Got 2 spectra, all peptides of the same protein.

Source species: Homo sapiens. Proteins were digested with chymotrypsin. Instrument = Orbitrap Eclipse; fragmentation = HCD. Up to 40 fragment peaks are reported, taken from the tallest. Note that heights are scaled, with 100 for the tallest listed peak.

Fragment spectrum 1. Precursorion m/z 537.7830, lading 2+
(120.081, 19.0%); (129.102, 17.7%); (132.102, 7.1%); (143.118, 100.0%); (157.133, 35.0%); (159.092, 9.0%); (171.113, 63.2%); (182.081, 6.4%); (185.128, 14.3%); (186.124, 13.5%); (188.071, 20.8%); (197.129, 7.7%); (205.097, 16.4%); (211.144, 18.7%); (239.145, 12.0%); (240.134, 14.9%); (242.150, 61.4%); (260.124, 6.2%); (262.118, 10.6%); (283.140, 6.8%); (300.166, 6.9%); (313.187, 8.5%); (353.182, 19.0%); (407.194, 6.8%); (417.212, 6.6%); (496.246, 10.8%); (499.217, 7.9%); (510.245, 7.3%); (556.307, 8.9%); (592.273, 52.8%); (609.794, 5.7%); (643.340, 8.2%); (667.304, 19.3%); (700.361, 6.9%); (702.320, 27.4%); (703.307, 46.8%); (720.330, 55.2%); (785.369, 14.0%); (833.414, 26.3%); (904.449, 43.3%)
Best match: GIAIQKDSGW
Estimated confidence: 99%
Peak identities: 143.118: a2, 171.113: b2, 242.150: b3, 720.330: y6, 592.273: y5, 703.307: y6-NH3, 904.449: y8, 157.133: int IA-CO, 702.320: y6-H2O, 833.414: y7, 205.097: y1, 185.128: int IA, 262.118: y2, 159.092: imm W, 313.187: int AIQ, 417.212: y7(2+)

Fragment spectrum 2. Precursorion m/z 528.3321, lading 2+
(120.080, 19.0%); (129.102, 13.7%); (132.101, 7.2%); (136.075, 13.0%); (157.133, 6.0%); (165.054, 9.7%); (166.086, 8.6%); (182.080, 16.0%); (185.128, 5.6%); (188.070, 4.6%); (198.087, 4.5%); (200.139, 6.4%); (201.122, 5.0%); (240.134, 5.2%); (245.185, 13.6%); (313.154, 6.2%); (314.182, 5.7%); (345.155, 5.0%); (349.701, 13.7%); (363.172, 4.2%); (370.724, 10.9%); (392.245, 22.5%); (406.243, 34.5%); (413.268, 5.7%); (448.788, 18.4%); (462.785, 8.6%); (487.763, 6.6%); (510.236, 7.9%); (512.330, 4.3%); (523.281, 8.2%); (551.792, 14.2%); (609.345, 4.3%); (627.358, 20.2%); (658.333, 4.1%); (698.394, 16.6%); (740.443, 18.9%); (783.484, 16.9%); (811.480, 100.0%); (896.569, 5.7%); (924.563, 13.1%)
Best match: KRQVDLAIL
Estimated confidence: 99%
Peak identities: 811.480: b7, 406.243: b7(2+), 627.358: b5, 740.443: b6, 783.484: a7, 245.185: y2, 924.563: b8, 370.724: b6(2+), 462.785: b8(2+), 132.101: y1, 157.133: int LA-CO, 896.569: a8, 314.182: b5(2+), 185.128: int LA, 609.345: b5-H2O, 512.330: b4

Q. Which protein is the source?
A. Glutamate receptor ionotropic, NMDA 2B (GRIN2B, Q13224).

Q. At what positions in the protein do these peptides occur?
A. GIAIQKDSGW (763-772), KRQVDLAIL (773-781).

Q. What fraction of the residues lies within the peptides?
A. Of 1484 residues, they cover 19 (1%).